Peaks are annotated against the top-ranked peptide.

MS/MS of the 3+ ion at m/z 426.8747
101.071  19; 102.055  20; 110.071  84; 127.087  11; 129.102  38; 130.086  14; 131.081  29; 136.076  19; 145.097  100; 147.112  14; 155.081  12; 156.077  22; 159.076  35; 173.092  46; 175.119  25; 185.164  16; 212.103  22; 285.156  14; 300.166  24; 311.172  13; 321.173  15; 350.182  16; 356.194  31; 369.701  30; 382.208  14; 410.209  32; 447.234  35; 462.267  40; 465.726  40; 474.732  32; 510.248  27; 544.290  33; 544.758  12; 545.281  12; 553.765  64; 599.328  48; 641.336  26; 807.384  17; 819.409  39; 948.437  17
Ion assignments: 102.055: E immonium | 110.071: H immonium | 131.081: AS-CO internal | 136.076: Y immonium | 145.097: a2+ | 155.081: b2-H2O+ | 159.076: AS internal | 173.092: b2+ | 175.119: y1+ | 300.166: y5++ | 410.209: y7++ | 462.267: y4+ | 465.726: y8-H2O++ | 474.732: y8++ | 510.248: y9++ | 544.758: y10-H2O++ | 553.765: y10++ | 599.328: y5+ | 819.409: y7+
Best candidate: TASAEGYHSVTR (prob. 99%)
Theoretical neutral mass: 1277.6000 Da
Error: +1.8 ppm
Share of listed intensity explained: 63%
Cleavages seen: 7 of 11
Peptide ends: one end was not made by the enzyme

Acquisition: Tandem mass spectra were obtained on Orbitrap Fusion ETD by means of HCD fragmentation. Origin: chemical peptide synthesis.